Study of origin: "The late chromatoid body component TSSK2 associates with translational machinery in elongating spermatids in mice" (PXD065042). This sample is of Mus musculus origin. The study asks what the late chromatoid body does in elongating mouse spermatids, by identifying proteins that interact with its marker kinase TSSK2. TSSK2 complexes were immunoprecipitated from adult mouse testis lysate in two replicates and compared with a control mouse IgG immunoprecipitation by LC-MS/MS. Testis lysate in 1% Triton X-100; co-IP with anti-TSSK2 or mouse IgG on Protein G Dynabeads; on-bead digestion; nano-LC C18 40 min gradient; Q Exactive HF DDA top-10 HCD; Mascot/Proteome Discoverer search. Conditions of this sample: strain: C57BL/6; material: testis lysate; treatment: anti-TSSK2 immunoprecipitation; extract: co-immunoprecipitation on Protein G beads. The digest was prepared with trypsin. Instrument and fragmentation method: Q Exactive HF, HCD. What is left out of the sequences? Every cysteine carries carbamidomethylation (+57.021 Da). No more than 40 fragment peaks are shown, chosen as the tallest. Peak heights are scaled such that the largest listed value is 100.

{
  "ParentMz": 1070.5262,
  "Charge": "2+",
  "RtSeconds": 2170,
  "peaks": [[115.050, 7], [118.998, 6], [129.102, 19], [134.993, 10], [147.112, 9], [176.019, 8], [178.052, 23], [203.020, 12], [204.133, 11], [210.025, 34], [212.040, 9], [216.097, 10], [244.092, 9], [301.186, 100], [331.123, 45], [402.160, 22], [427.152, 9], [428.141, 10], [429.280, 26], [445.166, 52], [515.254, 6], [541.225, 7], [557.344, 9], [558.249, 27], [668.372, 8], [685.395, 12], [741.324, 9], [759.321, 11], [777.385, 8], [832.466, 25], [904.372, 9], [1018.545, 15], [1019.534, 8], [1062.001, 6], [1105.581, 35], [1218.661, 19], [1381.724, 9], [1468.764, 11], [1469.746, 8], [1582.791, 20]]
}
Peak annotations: {"147.11": "y1", "204.13": "y2", "301.19": "y3", "429.28": "y4", "557.34": "y5", "685.40": "y6", "832.47": "y7", "1018.55": "y8", "1105.58": "y9", "1218.66": "y10", "1381.72": "y11", "1468.76": "y12", "1582.79": "y13", "115.05": "b1", "445.17": "b4", "558.25": "b5", "759.32": "b7", "129.10": "y1-H2O", "668.37": "y6-NH3", "427.15": "b4-H2O", "428.14": "b4-NH3", "541.23": "b5-NH3", "904.37": "b8-H2O", "1062.00": "parent-NH3++", "216.10": "internal SQ", "244.09": "internal QD", "331.12": "internal SQD"}
Suggested sequence: [+43.0058]-ASQDINSYLSWFQQKPGK 80% or anything else 20%
Measured neutral mass: 2139.038 Da